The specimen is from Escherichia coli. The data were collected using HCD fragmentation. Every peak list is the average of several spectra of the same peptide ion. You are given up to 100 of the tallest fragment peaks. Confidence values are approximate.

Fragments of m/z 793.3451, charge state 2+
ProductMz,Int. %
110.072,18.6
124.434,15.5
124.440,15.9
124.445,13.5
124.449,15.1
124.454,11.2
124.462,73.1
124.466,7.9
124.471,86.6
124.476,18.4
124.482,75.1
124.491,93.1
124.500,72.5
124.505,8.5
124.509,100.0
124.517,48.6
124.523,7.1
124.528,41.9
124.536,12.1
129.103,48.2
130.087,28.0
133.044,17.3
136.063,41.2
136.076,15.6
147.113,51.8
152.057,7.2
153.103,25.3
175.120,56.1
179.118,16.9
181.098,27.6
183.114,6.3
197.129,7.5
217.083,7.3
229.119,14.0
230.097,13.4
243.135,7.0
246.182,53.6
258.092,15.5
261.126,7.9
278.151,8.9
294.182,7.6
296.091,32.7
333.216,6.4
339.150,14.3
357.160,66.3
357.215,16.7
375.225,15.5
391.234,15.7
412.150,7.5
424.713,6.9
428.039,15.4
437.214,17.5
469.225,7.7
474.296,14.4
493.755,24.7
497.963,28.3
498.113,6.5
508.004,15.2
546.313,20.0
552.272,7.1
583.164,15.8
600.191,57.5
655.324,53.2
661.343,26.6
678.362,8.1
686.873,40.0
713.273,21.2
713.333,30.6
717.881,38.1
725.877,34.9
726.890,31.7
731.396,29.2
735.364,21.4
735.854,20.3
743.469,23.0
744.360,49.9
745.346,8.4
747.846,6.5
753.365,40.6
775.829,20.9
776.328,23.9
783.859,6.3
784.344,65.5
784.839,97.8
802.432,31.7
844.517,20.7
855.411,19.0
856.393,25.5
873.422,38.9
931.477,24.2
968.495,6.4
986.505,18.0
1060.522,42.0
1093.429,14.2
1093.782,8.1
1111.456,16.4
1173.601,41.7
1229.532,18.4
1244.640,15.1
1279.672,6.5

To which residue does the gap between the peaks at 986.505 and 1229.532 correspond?
Delta = 243.027; match: tyrosine (Y) with phosphorylation (residue mass 243.030).

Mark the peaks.
y(1): 175.120
y(4): 546.313
y(5): 661.343
y(7): 873.422
y(7)²⁺: 437.214
y(8): 986.505
y(8)²⁺: 493.755
y(9): 1229.532
y(11)²⁺: 713.333
b(2): 258.092
b(3): 357.160
b(4): 600.191
b(5): 713.273
y(7)-H2O: 855.411
y(7)-NH3: 856.393
y(8)-H2O: 968.495
b(3)-H2O: 339.150
a(1): 133.044
a(2): 230.097
precursor-H3PO4²⁺: 744.360
precursor-H2O²⁺: 784.344
precursor-NH3²⁺: 784.839
Imm-Y: 136.076

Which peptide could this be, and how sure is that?
C[+57.0215]PVY[+79.9663]LPDDRTNR
ID confidence: near certain